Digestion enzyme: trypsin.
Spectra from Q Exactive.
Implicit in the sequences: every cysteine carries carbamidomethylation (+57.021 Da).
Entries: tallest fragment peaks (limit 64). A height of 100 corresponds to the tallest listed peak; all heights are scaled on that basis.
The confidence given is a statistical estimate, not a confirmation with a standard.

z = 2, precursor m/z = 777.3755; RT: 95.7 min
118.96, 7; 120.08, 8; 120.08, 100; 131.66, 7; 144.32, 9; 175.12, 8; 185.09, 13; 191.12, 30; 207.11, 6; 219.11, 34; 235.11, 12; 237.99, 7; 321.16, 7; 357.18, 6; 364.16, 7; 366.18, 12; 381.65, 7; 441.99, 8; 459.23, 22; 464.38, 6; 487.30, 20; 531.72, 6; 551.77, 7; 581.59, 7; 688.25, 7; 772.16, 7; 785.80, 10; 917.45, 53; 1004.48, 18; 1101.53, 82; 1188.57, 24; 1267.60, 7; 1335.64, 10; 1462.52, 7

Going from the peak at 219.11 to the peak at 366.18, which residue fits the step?
Between the peaks lies a gap of 147.07, matching phenylalanine (F), for which the residue mass is 147.07.

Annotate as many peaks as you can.
120.08 -> F immonium | 175.12 -> y1 | 185.09 -> internal SP | 191.12 -> a2 | 207.11 -> internal FS-CO | 219.11 -> b2 | 235.11 -> internal FS | 366.18 -> b3 | 459.23 -> y8++ | 487.30 -> y4 | 917.45 -> y8 | 1004.48 -> y9 | 1101.53 -> y10 | 1188.57 -> y11 | 1335.64 -> y12

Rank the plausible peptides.
FAFSPSPSMDQALR
Assignment confidence: near certain